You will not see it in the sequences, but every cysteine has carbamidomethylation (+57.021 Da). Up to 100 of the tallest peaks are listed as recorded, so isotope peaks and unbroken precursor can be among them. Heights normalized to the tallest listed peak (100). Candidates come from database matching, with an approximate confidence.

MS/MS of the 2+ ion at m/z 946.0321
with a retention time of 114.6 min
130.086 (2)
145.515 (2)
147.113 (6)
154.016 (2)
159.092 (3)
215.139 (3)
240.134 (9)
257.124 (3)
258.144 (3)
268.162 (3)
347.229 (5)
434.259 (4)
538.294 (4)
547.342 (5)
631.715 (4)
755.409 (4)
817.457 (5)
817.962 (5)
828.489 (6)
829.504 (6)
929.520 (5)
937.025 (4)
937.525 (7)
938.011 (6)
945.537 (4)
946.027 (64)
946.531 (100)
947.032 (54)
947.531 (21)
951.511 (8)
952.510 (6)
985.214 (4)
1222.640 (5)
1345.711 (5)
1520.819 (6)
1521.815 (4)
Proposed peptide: ASVLGQLASLPGLDLSSLK, carrying a sodium ion in place of a proton (+21.982 Da) at an undetermined site
Match confidence: 0.40
Precursor neutral mass: 1890.050 Da
Peak labels: 946.531: parent++ 13C, 946.027: parent++, 947.032: parent++ 13C2, 947.531: parent++ 13C3, 240.134: b3-H2O, 951.511: y9, 937.525: parent-H2O++ 13C, 147.113: y1, 1520.819: y15, 952.510: y9 13C, 817.457: y16++, 347.229: y3, 817.962: y16++ 13C, 547.342: y5, 434.259: y4, 1521.815: y15 13C, 937.025: parent-H2O++, 538.294: b6-H2O, 258.144: b3, 268.162: internal-LPG, 130.086: y1-NH3

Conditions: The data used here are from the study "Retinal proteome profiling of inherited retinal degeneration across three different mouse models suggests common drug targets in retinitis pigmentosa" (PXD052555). Sample: Mus musculus. Conditions of this sample: material: retina; genotype: Pde6b rd10 homozygous; health: retinitis pigmentosa model; time: postnatal day 38; setting: dark rearing to postnatal day 28, then cyclic light rearing for 9 days; sex: male. The enzyme used for digestion was trypsin. The instrument was Q Exactive, and the fragmentation method was HCD.